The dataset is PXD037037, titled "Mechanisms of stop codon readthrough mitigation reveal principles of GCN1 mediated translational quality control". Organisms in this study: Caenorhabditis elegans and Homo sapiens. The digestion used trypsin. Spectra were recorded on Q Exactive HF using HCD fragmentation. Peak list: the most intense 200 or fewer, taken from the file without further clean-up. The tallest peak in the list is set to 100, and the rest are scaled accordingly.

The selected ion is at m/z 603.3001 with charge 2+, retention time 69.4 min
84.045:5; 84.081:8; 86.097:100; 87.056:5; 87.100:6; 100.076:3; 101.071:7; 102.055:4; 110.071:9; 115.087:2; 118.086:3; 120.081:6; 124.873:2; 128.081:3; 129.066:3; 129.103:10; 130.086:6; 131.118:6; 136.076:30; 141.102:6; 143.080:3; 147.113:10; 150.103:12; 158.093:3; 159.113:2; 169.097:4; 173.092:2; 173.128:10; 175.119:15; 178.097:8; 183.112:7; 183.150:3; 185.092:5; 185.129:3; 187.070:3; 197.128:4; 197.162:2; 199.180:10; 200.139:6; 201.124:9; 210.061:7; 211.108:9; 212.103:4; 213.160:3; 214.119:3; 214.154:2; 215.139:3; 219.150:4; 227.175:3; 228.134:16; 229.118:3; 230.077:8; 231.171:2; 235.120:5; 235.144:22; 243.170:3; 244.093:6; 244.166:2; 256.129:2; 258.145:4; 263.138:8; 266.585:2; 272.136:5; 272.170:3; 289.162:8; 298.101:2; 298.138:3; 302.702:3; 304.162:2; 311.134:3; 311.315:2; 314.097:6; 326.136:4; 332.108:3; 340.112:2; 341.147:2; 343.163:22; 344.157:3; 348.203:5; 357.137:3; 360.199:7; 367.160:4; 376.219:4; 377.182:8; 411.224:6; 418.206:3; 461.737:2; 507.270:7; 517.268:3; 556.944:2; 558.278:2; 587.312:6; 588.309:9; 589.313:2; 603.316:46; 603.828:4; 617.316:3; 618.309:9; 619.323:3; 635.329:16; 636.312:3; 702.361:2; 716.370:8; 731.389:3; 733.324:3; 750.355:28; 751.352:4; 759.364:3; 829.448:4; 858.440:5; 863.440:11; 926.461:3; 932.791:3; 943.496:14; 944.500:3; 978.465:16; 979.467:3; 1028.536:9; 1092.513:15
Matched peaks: immonium Q-17 (84.045); immonium L/I (86.097); immonium N (87.056); immonium L/I M+1 (87.100); immonium Q (101.071); immonium F (120.081); y1-17 (158.093); y1 (175.119); a2 (200.139); internal DI-28 (201.124); b2-17 (211.108); b2 (228.134); internal DI (229.118); internal ND (230.077); internal DQ (244.093); y2-17 (272.136); y2 (289.162); b3-17 (326.136); b3 (343.163); y3 (360.199); y4 (507.270); y5-17 (618.309); y5 (635.329); y6-17 (733.324); y6 (750.355); y7 (863.440); y8 (978.465); y8 M+1 (979.467); y9 (1092.513)
Candidate: INDIDQFANR
Posterior probability: 0.99
Also possible: -
Precursor error: +1.7 ppm
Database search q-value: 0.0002
Protein's organism: Caenorhabditis elegans